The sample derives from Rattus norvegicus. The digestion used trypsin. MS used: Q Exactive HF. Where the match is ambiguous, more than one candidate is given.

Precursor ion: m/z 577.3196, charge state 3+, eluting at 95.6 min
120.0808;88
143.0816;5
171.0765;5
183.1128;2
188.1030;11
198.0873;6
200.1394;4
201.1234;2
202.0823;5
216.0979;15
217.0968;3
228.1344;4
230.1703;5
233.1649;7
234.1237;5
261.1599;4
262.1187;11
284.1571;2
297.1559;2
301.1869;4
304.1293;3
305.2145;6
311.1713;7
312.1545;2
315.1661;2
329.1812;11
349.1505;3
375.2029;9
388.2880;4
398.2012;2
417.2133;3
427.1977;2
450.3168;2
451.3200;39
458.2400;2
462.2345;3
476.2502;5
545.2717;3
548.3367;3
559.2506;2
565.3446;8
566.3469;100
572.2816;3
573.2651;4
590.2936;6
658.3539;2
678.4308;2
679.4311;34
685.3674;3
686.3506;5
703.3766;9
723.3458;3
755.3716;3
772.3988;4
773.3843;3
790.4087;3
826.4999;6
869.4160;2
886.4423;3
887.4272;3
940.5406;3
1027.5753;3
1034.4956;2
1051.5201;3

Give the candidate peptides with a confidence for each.
NTLFNLSNFLDK[TMTpro]
Posterior probability: 99%

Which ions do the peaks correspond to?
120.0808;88 imm(F)
143.0816;5 n/a
171.0765;5 n/a
183.1128;2 int(LS-H2O)
188.1030;11 a2
198.0873;6 b2-H2O
200.1394;4 int(NL-CO)
201.1234;2 int(LS)
202.0823;5 int(SN)
216.0979;15 b2
217.0968;3 n/a
228.1344;4 int(NL)
230.1703;5 n/a
233.1649;7 int(LF-CO)
234.1237;5 int(FN-CO)
261.1599;4 int(LF)
262.1187;11 int(FN)
284.1571;2 n/a
297.1559;2 int(NLS-H2O)
301.1869;4 a3
304.1293;3 n/a
305.2145;6 cleaved tag
311.1713;7 b3-H2O
312.1545;2 b3-NH3
315.1661;2 int(NLS)
329.1812;11 b3
349.1505;3 int(SNF)
375.2029;9 int(LFN)
388.2880;4 n/a
398.2012;2 n/a
417.2133;3 n/a
427.1977;2 n/a
450.3168;2 n/a
451.3200;39 y1
458.2400;2 b4-H2O
462.2345;3 int(FNLS)
476.2502;5 b4
545.2717;3 n/a
548.3367;3 y2-H2O
559.2506;2 n/a
565.3446;8 n/a
566.3469;100 y2
572.2816;3 b5-H2O
573.2651;4 b5-NH3
590.2936;6 b5
658.3539;2 n/a
678.4308;2 n/a
679.4311;34 y3
685.3674;3 b6-H2O
686.3506;5 b6-NH3
703.3766;9 b6
723.3458;3 n/a
755.3716;3 n/a
772.3988;4 b7-H2O
773.3843;3 b7-NH3
790.4087;3 b7
826.4999;6 y4
869.4160;2 n/a
886.4423;3 b8-H2O
887.4272;3 b8-NH3
940.5406;3 y5
1027.5753;3 y6
1034.4956;2 b9-NH3
1051.5201;3 b9

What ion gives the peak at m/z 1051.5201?
The peak at m/z 1051.5201 belongs to b9, i.e. the first 9 residues (NTLFNLSNF), charge 1+.